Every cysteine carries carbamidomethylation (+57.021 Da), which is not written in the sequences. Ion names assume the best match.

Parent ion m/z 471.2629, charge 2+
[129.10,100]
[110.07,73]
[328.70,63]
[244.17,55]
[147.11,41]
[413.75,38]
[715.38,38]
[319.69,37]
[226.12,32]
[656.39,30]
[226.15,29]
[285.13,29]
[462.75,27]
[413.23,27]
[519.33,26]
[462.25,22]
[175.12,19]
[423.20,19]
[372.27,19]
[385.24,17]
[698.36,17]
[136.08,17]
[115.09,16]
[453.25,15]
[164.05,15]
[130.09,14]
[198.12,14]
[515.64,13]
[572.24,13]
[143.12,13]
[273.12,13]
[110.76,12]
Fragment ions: y1 (147.11); y2 (244.17); y3 (372.27); y4 (519.33); y5 (656.39); y5(2+) (328.70); y6(2+) (385.24); y7(2+) (413.75); b4 (423.20); b6 (698.36); y1-H2O (129.10); y1-NH3 (130.09); y2-H2O (226.15); precursor-NH3(2+) (462.75); internal HF (285.13); internal HFK (413.23); immonium H (110.07)
Shortlist:
1. DGIHFKPK (confidence 99%)
Modified residues: none; Precursor error: -1.9 ppm; Bond coverage: 7 of 7; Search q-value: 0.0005; Precursor neutral mass: 940.511 Da

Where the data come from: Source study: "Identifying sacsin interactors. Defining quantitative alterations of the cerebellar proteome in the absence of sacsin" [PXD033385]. The study's record names Homo sapiens and Mus musculus. Experimental condition: strain: C57BL/6; material: cerebellum; genotype: Sacs knockout; extract: whole tissue lysate (8 M urea); method: Orbitrap Exploris 480. Protein cleavage by trypsin. Precursor fragmentation: HCD.